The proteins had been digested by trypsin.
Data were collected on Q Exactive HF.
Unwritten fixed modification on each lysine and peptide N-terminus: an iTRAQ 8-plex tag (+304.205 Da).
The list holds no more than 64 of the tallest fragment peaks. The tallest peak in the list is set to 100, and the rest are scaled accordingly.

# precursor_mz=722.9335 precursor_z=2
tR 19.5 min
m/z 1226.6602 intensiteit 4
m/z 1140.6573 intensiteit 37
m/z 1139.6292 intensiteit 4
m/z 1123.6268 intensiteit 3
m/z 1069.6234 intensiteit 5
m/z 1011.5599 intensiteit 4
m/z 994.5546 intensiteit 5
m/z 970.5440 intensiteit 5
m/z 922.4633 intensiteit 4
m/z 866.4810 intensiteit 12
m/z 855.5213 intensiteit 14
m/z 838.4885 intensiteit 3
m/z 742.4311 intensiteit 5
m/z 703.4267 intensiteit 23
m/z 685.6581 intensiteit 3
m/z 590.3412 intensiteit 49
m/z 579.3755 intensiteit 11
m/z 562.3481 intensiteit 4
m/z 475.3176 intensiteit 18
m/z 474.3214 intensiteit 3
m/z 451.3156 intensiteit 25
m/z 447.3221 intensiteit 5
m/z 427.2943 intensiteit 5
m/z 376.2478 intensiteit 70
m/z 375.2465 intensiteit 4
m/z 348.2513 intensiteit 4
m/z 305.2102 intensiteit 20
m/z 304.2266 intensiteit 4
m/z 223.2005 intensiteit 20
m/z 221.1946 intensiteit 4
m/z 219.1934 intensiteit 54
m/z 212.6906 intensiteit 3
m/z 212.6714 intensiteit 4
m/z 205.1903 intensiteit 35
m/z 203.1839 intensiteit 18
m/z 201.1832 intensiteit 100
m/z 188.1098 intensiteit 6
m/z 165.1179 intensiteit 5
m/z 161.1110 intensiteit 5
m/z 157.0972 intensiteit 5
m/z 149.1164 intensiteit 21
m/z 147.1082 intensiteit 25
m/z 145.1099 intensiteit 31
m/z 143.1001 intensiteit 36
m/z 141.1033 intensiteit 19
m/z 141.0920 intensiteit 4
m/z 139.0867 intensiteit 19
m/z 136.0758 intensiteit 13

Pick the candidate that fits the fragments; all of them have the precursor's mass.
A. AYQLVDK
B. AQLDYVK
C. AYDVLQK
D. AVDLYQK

Answer D: AVDLYQK.

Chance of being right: 0.99
What each peak is: imm. Y at 136.0758 | cleaved tag at 305.2102 | a(1) at 348.2513 | b(1) at 376.2478 | a(2) at 447.3221 | y(1) at 451.3156 | b(2) at 475.3176 | a(3) at 562.3481 | y(2) at 579.3755 | b(3) at 590.3412 | b(4) at 703.4267 | y(3) at 742.4311 | y(4)-17 at 838.4885 | y(4) at 855.5213 | b(5) at 866.4810 | y(5) at 970.5440 | b(6) at 994.5546 | y(6) at 1069.6234